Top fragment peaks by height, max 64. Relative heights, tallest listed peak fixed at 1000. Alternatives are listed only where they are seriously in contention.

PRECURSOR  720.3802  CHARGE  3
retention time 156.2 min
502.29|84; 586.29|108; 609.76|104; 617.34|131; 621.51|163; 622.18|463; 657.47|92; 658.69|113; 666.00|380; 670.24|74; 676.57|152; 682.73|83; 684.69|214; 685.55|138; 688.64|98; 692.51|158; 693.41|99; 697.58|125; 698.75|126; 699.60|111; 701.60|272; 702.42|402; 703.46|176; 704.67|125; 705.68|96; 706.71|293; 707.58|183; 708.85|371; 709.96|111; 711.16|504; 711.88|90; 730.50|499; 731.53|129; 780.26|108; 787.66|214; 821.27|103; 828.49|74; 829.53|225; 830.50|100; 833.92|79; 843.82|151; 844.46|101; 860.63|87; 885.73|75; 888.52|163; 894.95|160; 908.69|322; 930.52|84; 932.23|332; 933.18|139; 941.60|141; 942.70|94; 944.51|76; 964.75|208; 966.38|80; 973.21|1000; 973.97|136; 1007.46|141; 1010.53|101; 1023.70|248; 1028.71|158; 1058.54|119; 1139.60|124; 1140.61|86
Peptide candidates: {"ITEELKNIC(cam)NDVLDLLEK": "99%"}
Chemical formula: C93H159N23O33S | Calculated monoisotopic mass: 2158.1191 Da | Intensity explained: 34% | Backbone bonds with an ion: 13 of 17 | Protein match: 14-3-3 protein zeta (CGI_10014966, K1P9N7) | Protein positions: 88-105 | Measured neutral mass: 2158.119 Da | Residues the ladder does not order: E4-L5, K6-N7, L16-K18
Peak labels:
- y4, 502.29
- y5, 617.34
- y6, 730.50
- y8, 944.51
- y9, 1058.54
- y10++, 609.76
- y13++, 787.66
- y15++, 908.69
- y16++, 973.21
- y17++, 1023.70
- b5, 586.29
- b7, 828.49
- b8, 941.60
- b11++, 666.00
- b15++, 885.73
- y7 or b14++, 829.53
- y6 iso1, 731.53

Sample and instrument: Species sampled: Magallana gigas. Sample details: material: gill mitochondria; extract: phosphoprotein-enriched mitochondrial proteins. Digestion enzyme: trypsin. The method of fragmentation was CID. Fragment masses are of low resolution, good to about 0.5 m/z.